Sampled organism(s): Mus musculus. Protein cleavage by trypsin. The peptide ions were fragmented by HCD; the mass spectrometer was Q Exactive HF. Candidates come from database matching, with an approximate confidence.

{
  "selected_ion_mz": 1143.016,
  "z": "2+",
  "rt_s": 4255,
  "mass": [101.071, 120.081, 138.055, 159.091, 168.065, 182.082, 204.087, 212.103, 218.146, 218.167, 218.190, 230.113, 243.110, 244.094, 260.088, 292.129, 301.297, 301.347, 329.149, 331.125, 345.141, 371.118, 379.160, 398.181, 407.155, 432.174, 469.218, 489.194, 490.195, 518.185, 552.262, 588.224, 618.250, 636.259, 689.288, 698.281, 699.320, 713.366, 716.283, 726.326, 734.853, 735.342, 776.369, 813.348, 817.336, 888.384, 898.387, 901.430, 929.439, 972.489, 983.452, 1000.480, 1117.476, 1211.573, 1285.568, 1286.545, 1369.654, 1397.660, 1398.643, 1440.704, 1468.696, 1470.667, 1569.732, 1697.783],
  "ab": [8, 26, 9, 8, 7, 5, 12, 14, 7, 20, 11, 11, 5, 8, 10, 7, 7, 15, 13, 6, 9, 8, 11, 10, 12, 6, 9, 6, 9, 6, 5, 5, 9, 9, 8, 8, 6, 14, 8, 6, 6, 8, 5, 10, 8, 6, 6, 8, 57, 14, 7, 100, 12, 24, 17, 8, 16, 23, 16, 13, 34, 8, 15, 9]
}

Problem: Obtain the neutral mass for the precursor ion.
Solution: The m/z less the proton mass (1.00728), all multiplied by 2, is 2284.017 Da.

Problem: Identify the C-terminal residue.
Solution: Tyrosine, symbol Y.

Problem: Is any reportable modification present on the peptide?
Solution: None to report.

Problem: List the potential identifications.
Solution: LNQNSRSEAPNWATQDSGFY, 0.99

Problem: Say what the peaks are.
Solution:
ion	m/z
y1	182.082
y2	329.149
y5	588.224
y6	716.283
y7	817.336
y8	888.384
y11	1285.568
b6	713.366
b8	929.439
b9	1000.480
b11	1211.573
b12	1397.660
b12++	699.320
b13	1468.696
b13++	734.853
b14	1569.732
b15	1697.783
y6-H2O	698.281
b9-NH3	983.452
b13-NH3++	726.326
b14-H2O++	776.369
b16-NH3++	898.387
a9	972.489
a12	1369.654
a13	1440.704
internal-PN	212.103
internal-TQ	230.113
internal-NQ	243.110
internal-QD	244.094
internal-DSG	260.088
internal-SGF	292.129
internal-QDS	331.125
internal-TQD	345.141
internal-PNW	398.181
internal-DSGF	407.155
internal-TQDS	432.174
internal-APNW	469.218
imm Q	101.071
imm F	120.081
imm W	159.091